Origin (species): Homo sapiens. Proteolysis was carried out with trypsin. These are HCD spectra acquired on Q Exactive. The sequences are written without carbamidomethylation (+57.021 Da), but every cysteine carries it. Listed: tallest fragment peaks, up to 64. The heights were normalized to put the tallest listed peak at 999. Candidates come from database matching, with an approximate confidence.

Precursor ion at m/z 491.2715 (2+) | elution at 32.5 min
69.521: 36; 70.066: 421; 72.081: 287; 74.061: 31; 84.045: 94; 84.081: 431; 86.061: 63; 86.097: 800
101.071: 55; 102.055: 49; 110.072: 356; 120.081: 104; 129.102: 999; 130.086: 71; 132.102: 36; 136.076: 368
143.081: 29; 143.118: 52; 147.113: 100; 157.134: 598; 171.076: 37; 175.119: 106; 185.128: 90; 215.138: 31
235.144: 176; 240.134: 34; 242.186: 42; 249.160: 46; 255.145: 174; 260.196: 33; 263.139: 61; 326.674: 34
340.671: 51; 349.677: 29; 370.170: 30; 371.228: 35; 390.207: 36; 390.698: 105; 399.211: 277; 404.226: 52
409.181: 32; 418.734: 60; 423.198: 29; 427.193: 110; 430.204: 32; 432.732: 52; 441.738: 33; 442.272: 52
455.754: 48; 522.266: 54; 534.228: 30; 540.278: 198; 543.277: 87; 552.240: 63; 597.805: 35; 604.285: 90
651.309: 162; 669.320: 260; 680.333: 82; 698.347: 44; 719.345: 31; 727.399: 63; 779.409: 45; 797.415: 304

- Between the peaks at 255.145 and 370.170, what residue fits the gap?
  The gap equals 115.025 and corresponds to aspartate (D), which has a residue mass of 115.027.

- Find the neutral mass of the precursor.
  Mass (neutral) 980.528 Da, computed as (m/z − 1.00728) × 2.

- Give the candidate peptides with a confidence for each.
  AIKELGDHV
ID confidence: 99%
Other contenders: none in contention

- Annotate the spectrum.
  - V immonium, 72.08
- E-H2O immonium, 84.05
- K-NH3 immonium, 84.08
- L/I immonium, 86.10
- E immonium, 102.06
- H immonium, 110.07
- a2, 157.13
- b2, 185.13
- internal-IK, 242.19
- y2, 255.15
- y3, 370.17
- internal-IKE, 371.23
- y7-H2O²⁺, 390.21
- y7-NH3²⁺, 390.70
- y7²⁺, 399.21
- y4-H2O, 409.18
- internal-LGDH, 423.20
- y4, 427.19
- b8²⁺, 432.73
- y8²⁺, 455.75
- y5-H2O, 522.27
- y5, 540.28
- y6-H2O, 651.31
- y6, 669.32
- b7, 727.40
- y7-H2O, 779.41
- y7, 797.42

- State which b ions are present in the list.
  b2, b7 and b8.

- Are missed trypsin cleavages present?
  1, located after K3.

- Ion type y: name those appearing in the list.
  y2, y3, y4, y5, y6, y7 and y8.

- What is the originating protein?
  Ferritin heavy chain (FTH1, P02794), residues 145 to 153.